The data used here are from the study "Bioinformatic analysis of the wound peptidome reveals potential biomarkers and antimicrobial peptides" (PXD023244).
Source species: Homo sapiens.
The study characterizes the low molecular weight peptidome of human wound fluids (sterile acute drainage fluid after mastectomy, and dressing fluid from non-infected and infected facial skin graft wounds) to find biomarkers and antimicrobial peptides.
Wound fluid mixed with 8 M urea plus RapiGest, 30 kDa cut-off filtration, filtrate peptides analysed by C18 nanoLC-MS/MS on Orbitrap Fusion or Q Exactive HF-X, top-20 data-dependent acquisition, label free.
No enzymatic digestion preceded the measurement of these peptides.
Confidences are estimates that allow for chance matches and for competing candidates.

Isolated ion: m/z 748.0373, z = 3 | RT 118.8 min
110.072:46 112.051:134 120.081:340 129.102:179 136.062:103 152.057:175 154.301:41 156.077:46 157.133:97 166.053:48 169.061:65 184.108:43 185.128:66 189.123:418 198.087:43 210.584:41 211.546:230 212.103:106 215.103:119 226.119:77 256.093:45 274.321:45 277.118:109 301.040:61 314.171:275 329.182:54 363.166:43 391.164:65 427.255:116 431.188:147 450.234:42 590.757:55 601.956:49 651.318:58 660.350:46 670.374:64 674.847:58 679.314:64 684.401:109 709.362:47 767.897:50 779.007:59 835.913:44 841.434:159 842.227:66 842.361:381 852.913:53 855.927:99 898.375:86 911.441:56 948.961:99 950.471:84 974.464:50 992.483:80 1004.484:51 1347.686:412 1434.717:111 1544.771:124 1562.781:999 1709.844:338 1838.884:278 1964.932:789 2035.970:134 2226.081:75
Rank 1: VDVLKDSGRDYVSQFEGSALG
Estimated confidence: firm
Close rivals: none found
Modified residues: none
Chemical formula: C97H152N26O35
Theoretical neutral mass: 2241.0913 Da
Error: -0.6 ppm
From protein: Apolipoprotein A-I (APOA1, P02647)
Observed mass: 2241.090 Da
Annotation: y2 189.12, b2 215.10, b3 314.17, b4 427.26, b6 670.37, b12 1347.69, b13 1434.72, b14 1562.78, b15 1709.84, b16 1838.88, y4-H2O 329.18, b14-H2O 1544.77, b16-NH3 2+ 911.44, b18-H2O 1964.93, b19-H2O 2035.97, internal AL-CO 157.13, internal AL 185.13, internal FE 277.12, internal SQF 363.17, Imm-F 120.08